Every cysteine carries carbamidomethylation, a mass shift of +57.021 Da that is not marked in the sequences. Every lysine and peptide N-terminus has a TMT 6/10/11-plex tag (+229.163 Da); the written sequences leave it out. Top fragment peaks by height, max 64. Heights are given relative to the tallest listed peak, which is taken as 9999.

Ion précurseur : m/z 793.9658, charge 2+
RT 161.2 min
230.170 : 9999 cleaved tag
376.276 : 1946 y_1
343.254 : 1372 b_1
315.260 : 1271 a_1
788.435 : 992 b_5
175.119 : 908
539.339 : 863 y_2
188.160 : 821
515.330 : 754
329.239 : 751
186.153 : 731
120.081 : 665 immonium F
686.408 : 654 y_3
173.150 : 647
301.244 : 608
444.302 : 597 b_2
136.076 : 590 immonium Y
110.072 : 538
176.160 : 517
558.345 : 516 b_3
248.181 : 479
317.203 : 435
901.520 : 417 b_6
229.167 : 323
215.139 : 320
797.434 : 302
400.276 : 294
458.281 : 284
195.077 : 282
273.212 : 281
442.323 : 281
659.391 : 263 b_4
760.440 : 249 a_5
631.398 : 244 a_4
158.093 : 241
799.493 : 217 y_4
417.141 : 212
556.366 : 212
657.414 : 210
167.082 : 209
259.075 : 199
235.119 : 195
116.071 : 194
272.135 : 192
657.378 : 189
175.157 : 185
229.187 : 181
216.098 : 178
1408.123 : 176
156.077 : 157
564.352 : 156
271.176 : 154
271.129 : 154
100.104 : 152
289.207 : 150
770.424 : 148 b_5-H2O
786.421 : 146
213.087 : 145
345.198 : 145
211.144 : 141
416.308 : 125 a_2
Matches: {"LTNTEIFYK": 0.99}
Modifications: only the fixed ones
Error: +3.1 ppm
Bonds covered: 8 of 8
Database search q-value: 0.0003
Observed mass: 1585.917 Da
Stretches of unproven order: none

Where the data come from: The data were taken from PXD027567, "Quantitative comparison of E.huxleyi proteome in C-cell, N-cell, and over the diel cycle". The sample comes from Emiliania huxleyi. Enzymatic digestion was performed using trypsin. Spectra were acquired by HCD fragmentation; the instrument was Q Exactive HF.